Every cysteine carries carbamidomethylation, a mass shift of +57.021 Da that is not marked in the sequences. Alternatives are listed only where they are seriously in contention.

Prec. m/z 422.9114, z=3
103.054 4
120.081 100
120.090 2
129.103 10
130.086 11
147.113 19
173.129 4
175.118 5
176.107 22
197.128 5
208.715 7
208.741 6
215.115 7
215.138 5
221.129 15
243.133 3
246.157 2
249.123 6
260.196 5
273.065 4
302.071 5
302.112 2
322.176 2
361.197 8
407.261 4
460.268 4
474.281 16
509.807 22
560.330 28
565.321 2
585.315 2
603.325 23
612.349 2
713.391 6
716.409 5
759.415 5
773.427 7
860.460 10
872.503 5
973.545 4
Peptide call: FTVNRLEFIK
Conf.: 99%
Theoretical neutral mass: 1265.7132 Da
Precursor mass error: -0.7 ppm
Share of listed intensity explained: 60%
Bond coverage: 6 of 9
Protein: Beta sliding clamp (BSQ49_00005, A0A3S6QR74)
Protein's organism: Liquorilactobacillus hordei
Precursor neutral mass: 1265.712 Da
Order not fixed by the main ion series: N4-E7
Fragment annotation:
y1	147.113
y2	260.196
y3	407.261
y7^2	460.268
y8^2	509.807
y9^2	560.330
b2	249.123
b7	860.460
y1-H2O	129.103
y1-NH3	130.086
a2	221.129
internal LE-CO	215.138
internal LE	243.133
immonium F	120.081

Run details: Sample details: organism: Liquorilactobacillus hordei; strain: TMW 1.1822; material: whole culture cells; treatment: none (single culture); time: 10 hour; medium: water kefir medium. Enzyme used for proteolysis: trypsin. The instrument in this experiment was Q Exactive HF; ions were fragmented by HCD.